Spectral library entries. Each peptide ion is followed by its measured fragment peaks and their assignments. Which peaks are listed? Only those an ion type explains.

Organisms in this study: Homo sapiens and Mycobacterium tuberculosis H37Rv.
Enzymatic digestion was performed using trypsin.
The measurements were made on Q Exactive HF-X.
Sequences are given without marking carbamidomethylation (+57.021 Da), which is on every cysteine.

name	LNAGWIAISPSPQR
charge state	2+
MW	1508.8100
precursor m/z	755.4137
| Ion m/z | Abundance | Annotation |
| ----- | ----- | ----- |
| 159.092 | 3620 | immonium W |
| 175.119 | 1838 | y(1) |
| 228.134 | 3059 | b(2) |
| 244.109 | 1169 | internal GW |
| 315.145 | 1111 | internal AGW |
| 428.230 | 1528 | internal AGWI |
| 429.187 | 1758 | internal NAGW |
| 542.271 | 1243 | b(5) |
| 584.314 | 3823 | y(5) |
| 671.349 | 6381 | y(6) |
| 784.432 | 4004 | y(7) |
| 855.467 | 9999 | y(8) |
| 968.552 | 8061 | y(9) |
| 1154.633 | 1947 | y(10) |
| 1211.651 | 2759 | y(11) |
| 1282.692 | 1662 | y(12) |
ID confidence: very strong, 99%

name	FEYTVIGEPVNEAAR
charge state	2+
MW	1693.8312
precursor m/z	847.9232
| Ion m/z | Abundance | Annotation |
| ----- | ----- | ----- |
| 120.081 | 2029 | immonium F |
| 136.076 | 1726 | immonium Y |
| 175.119 | 692 | y(1) |
| 201.123 | 497 | internal TV |
| 247.107 | 963 | internal YT-H2O |
| 249.123 | 1722 | a(2) |
| 265.118 | 741 | internal YT |
| 277.118 | 4045 | b(2) |
| 293.113 | 394 | internal EY |
| 440.182 | 1074 | b(3) |
| 511.252 | 494 | internal PVNEA |
| 523.218 | 1954 | b(4)-H2O |
| 541.228 | 1059 | b(4) |
| 622.287 | 915 | b(5)-H2O |
| 756.399 | 6118 | y(7) |
| 885.443 | 1097 | y(8) |
| 942.463 | 9999 | y(9) |
| 1055.547 | 7333 | y(10) |
| 1154.613 | 2129 | y(11) |
| 1255.668 | 1969 | y(12) |
| 1418.725 | 680 | y(13) |
ID confidence: very strong, 99%

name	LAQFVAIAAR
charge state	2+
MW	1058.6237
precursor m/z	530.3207
| Ion m/z | Abundance | Annotation |
| ----- | ----- | ----- |
| 101.071 | 5755 | immonium Q |
| 120.081 | 4567 | immonium F |
| 157.133 | 4212 | a(2) |
| 175.119 | 9999 | y(1) |
| 185.129 | 4861 | b(2) |
| 313.188 | 4147 | b(3) |
| 317.193 | 2341 | y(3) |
| 430.276 | 2592 | y(4) |
| 501.314 | 7750 | y(5) |
| 600.382 | 6930 | y(6) |
| 747.454 | 9877 | y(7) |
| 875.509 | 5832 | y(8) |
ID confidence: very strong, 99%

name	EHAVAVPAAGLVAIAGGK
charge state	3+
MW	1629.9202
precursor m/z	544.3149
| Ion m/z | Abundance | Annotation |
| ----- | ----- | ----- |
| 129.102 | 3349 | y(1)-H2O |
| 147.113 | 3501 | y(1) |
| 261.156 | 3095 | y(3) |
| 332.193 | 2988 | y(4) |
| 508.252 | 4133 | b(5) |
| 516.315 | 5039 | y(6) |
| 607.319 | 9999 | b(6) |
| 615.381 | 6528 | y(7) |
| 785.486 | 3764 | y(9) |
| 856.529 | 2549 | y(10) |
| 903.468 | 4038 | b(10) |
ID confidence: very strong, 99%

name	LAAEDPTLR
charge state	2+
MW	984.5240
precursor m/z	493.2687
| Ion m/z | Abundance | Annotation |
| ----- | ----- | ----- |
| 102.055 | 2064 | immonium E |
| 115.087 | 1213 | internal AA-CO |
| 143.081 | 933 | internal AA |
| 157.134 | 5693 | a(2) |
| 175.119 | 2802 | y(1) |
| 185.128 | 4953 | b(2) |
| 486.303 | 9999 | y(4) |
| 601.329 | 2466 | y(5) |
| 730.373 | 1478 | y(6) |
| 801.410 | 6557 | y(7) |
| 872.447 | 2636 | y(8) |
ID confidence: very strong, 99%

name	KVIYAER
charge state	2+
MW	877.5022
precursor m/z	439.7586
| Ion m/z | Abundance | Annotation |
| ----- | ----- | ----- |
| 101.108 | 510 | a(1) |
| 136.076 | 478 | immonium Y |
| 175.120 | 2600 | y(1) |
| 200.177 | 352 | a(2) |
| 210.161 | 340 | b(2)-H2O |
| 211.145 | 947 | b(2)-NH3 |
| 228.171 | 695 | b(2) |
| 287.136 | 486 | y(2)-NH3 |
| 323.244 | 361 | b(3)-H2O |
| 358.173 | 572 | y(3)-NH3 |
| 375.200 | 916 | y(3) |
| 431.245 | 704 | parent-NH3(2+) |
| 521.236 | 358 | y(4)-NH3 |
| 538.264 | 3833 | y(4) |
| 651.348 | 9999 | y(5) |
| 750.418 | 5278 | y(6) |
ID confidence: very strong, 99%